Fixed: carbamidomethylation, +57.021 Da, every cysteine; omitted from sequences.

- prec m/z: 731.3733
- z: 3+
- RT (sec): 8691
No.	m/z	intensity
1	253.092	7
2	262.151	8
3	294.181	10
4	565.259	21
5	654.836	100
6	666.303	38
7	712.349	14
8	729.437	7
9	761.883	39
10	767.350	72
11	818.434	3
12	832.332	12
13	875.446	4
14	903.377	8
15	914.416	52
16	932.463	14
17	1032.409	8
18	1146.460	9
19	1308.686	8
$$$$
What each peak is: y10^2 at 654.836, y12^2 at 761.883, y11^2 at 712.349, y15^2 at 932.463, y2 at 294.181, y14^2 at 875.446
ID: LSQNNIVDPENRYNQIFK (prob. 0.90)
Mods: none; Error: -1.9 ppm; Bond coverage: 6 of 17; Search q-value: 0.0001; Neutral mass: 2191.098 Da
Another precursor seems to contribute: SGHWSNYAENMFTTSSESR, 3+, precursor 730.98. Ions: y2 at 262.151, y5 at 565.259, y6 at 666.303, y7 at 767.350, b7 at 832.332, b8 at 903.377, y8 at 914.416, b9 at 1032.409, b10 at 1146.460

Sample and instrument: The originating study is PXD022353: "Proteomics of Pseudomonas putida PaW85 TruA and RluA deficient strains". The sample originates from Pseudomonas putida KT2440. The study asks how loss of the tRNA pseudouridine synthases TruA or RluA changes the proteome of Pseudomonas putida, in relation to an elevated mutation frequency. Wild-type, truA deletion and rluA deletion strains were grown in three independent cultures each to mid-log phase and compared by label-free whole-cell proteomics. The sample: strain: PaW85 (KT2440 isogenic); material: whole cells; genotype: rluA deletion; medium: M9 glucose + casamino acids; time: mid-log phase. The digestion used trypsin. MS used: LTQ Orbitrap XL.